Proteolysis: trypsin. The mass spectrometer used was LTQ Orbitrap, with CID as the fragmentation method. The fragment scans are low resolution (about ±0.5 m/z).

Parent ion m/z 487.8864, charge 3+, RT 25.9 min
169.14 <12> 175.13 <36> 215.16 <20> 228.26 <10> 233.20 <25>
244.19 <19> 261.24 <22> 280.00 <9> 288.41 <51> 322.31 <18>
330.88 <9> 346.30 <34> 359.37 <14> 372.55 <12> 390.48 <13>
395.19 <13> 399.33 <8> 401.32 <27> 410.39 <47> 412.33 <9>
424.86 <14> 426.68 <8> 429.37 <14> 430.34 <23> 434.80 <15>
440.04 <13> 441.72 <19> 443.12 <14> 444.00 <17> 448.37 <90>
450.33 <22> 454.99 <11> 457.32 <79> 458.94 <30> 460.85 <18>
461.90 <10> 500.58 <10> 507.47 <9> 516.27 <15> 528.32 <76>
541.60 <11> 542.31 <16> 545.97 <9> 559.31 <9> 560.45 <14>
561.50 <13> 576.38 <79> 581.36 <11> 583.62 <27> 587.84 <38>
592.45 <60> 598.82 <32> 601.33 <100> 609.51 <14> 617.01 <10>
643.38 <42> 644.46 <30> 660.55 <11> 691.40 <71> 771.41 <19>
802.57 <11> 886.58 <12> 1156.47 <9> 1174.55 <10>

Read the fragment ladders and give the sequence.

The precursor ion (m/z 487.8864, charge 3+) has a neutral mass of 1460.637 Da.

y ladder, starting at 19.018 for water plus a proton, read from the C-terminus:
y1 175.13: +156.11 = R
y2 288.41: +113.28 = L/I
y3 448.37: +159.96 = C(+57.02)
y4 576.38: +128.01 = K/Q
y5 691.40: +115.02 = D
Subtract the last y ion from the whole peptide (MH+): 770.24 = a gap, left open

We read the b series from the N-terminus, starting from a proton (1.007):
b2 261.24: +260.23 = possibly E + M, or F + L/I, or L/I + M(+15.99), or P + Y (order not shown)
b4 457.32: +196.08 = possibly P + V (order not shown)
b5 528.32: +71.00 = A
b6 643.38: +115.06 = D
b7 771.41: +128.03 = K/Q
b8 886.58: +115.17 = D
b10 1174.55: +287.97 = possibly C(+57.02) + K/Q (order not shown)
Last b -> MH+ - H2O (whole peptide): 269.08 = possibly L/I + R (order not shown)

Result: (260.23 Da)(196.08 Da)AD(K/Q)D(K/Q)C(cam)LR, incomplete where a mass is shown. Each L may be isoleucine.

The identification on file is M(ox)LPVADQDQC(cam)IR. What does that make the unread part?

260.23 = M(ox)L (calculated 260.119)
196.08 = PV (calculated 196.121)
The peptide's calculated mass is 1460.675 Da.

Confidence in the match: 0.99
Assigned peaks:
  175.13 y1
  233.20 a2
  261.24 b2
  288.41 y2
  322.31 b6^2
  346.30 y5^2
  410.39 y6^2
  429.37 a4
  430.34 y3-H2O
  434.80 b8-H2O^2
  444.00 b8^2
  448.37 y3
  457.32 b4
  458.94 y7-H2O^2
  528.32 b5
  559.31 y4-NH3
  576.38 y4
  587.84 b10^2
  601.33 y10^2
  643.38 b6
  691.40 y5
  771.41 b7
  886.58 b8
  1174.55 b10